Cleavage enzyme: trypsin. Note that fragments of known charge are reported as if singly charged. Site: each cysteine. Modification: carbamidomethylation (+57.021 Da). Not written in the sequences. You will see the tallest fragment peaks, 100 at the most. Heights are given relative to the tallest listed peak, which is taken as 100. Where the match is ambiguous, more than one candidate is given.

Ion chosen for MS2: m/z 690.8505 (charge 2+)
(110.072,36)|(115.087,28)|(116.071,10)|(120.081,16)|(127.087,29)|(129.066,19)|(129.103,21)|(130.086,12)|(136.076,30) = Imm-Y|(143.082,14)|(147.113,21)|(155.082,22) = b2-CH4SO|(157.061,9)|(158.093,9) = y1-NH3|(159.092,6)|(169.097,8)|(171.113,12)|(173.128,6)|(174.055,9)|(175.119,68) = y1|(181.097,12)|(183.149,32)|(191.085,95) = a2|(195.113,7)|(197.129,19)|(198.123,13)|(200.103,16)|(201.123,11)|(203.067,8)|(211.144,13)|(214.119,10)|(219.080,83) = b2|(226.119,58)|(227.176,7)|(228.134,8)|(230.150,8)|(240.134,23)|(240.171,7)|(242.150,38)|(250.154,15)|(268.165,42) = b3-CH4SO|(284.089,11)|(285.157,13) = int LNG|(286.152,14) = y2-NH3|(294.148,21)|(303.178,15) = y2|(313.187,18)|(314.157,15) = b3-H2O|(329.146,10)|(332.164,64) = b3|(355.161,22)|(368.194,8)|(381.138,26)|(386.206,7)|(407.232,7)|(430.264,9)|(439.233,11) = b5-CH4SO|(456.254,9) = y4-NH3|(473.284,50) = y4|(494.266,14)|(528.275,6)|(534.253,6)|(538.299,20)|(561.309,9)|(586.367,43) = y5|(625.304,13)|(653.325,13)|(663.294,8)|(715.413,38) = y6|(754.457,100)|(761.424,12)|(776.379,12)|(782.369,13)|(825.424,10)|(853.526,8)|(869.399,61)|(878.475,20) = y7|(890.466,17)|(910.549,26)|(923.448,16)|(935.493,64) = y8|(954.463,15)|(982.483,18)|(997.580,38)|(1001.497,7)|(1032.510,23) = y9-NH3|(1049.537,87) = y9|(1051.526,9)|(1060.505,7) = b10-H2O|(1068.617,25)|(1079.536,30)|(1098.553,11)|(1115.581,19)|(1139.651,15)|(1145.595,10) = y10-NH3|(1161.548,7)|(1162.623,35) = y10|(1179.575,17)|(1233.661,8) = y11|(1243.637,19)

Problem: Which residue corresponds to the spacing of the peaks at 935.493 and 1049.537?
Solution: Difference 114.044, in line with asparagine (N) (residue mass 114.043).

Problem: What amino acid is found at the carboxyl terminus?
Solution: Arginine, R.

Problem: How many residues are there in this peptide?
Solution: The peptide has 12 residues.

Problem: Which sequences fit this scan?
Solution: M[Oxidation]ALNGYEIGIQR, probability 99%

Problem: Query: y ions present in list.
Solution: y1, y2, y4, y5, y6, y7, y8, y9, y10 and y11.

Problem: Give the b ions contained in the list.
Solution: b2 and b3.